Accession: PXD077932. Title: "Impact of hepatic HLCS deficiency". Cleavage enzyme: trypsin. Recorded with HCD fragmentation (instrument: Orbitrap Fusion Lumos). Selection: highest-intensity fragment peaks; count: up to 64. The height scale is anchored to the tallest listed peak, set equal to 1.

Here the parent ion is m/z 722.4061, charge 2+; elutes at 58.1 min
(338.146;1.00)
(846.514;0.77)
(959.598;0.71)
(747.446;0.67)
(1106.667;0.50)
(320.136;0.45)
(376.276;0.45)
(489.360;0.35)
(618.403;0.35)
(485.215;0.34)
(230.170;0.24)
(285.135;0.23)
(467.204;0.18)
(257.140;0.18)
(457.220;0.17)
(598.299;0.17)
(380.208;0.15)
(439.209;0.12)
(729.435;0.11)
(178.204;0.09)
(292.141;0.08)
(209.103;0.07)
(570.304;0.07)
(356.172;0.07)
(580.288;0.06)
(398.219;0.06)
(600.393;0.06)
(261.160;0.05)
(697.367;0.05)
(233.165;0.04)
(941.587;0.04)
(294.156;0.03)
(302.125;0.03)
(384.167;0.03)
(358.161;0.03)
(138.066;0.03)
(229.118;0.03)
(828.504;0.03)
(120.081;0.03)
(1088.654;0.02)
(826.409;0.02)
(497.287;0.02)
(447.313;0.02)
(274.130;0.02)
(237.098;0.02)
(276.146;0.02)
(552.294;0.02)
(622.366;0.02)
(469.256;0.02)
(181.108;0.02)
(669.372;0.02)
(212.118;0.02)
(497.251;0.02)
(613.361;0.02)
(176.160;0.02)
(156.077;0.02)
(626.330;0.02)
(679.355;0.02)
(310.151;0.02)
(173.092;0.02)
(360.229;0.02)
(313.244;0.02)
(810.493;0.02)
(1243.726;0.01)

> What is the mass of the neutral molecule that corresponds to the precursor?
The value is 1442.798 Da, the product of (m/z − 1.00728) and 2.

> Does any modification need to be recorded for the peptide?
Modified: yes (a TMT 6/10/11-plex tag on K10).

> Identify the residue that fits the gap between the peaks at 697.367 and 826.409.
Gap 129.042: glutamate (E), residue mass 129.043.

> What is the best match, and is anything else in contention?
EAHFLVEELK(tmt)
Match confidence: 99%

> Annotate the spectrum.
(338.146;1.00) [b3]
(846.514;0.77) [y5]
(959.598;0.71) [y6]
(747.446;0.67) [y4]
(1106.667;0.50) [y7]
(320.136;0.45) [b3-H2O]
(376.276;0.45) [y1]
(489.360;0.35) [y2]
(618.403;0.35) [y3]
(485.215;0.34) [b4]
(230.170;0.24) [whole tag]
(285.135;0.23) [internal HF]
(467.204;0.18) [b4-H2O]
(257.140;0.18) [internal HF-CO]
(457.220;0.17) [a4]
(598.299;0.17) [b5]
(380.208;0.15) [?]
(439.209;0.12) [?]
(729.435;0.11) [y4-H2O]
(178.204;0.09) [?]
(292.141;0.08) [?]
(209.103;0.07) [internal AH]
(570.304;0.07) [a5]
(356.172;0.07) [internal AHF]
(580.288;0.06) [b5-H2O]
(398.219;0.06) [internal HFL]
(600.393;0.06) [y3-H2O]
(261.160;0.05) [internal FL]
(697.367;0.05) [b6]
(233.165;0.04) [internal FL-CO]
(941.587;0.04) [y6-H2O]
(294.156;0.03) [?]
(302.125;0.03) [?]
(384.167;0.03) [?]
(358.161;0.03) [internal VEE]
(138.066;0.03) [?]
(229.118;0.03) [internal VE]
(828.504;0.03) [y5-H2O]
(120.081;0.03) [imm. F]
(1088.654;0.02) [y7-H2O]
(826.409;0.02) [b7]
(497.287;0.02) [internal HFLV]
(447.313;0.02) [?]
(274.130;0.02) [?]
(237.098;0.02) [?]
(276.146;0.02) [?]
(552.294;0.02) [?]
(622.366;0.02) [y8 2+]
(469.256;0.02) [internal AHFL]
(181.108;0.02) [internal AH-CO]
(669.372;0.02) [a6]
(212.118;0.02) [?]
(497.251;0.02) [?]
(613.361;0.02) [y8-H2O 2+]
(176.160;0.02) [?]
(156.077;0.02) [?]
(626.330;0.02) [?]
(679.355;0.02) [b6-H2O]
(310.151;0.02) [a3]
(173.092;0.02) [a2]
(360.229;0.02) [internal FLV]
(313.244;0.02) [?]
(810.493;0.02) [?]
(1243.726;0.01) [y8]

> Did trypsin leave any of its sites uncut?
None.